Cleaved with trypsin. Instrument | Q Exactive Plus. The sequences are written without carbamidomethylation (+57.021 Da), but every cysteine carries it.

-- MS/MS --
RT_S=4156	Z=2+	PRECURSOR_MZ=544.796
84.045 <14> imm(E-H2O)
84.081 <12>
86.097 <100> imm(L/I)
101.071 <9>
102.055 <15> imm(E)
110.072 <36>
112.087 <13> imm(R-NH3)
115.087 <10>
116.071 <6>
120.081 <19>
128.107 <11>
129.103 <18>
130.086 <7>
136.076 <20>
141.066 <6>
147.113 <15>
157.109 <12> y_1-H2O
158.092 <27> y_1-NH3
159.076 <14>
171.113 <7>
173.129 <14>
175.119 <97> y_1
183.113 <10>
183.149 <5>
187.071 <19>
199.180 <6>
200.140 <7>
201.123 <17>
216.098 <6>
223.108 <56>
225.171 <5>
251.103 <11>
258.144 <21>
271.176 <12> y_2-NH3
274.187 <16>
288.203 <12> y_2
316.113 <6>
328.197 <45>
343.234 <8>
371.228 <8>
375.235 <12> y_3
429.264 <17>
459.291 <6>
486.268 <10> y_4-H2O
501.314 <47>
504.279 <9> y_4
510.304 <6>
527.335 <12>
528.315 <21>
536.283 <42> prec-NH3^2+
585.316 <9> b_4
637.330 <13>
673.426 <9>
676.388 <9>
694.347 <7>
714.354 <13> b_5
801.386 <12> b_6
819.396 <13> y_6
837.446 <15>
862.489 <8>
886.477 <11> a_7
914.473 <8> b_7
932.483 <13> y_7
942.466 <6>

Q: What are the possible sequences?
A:
1. RLWEESLR (prob. 0.99)

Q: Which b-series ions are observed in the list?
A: b4, b5, b6 and b7.

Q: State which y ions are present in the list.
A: y1, y2, y3, y4, y6 and y7.

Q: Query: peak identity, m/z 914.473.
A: You are looking at b_7 at m/z 914.473, which corresponds to the first 7 residues (RLWEESL), charge 1+.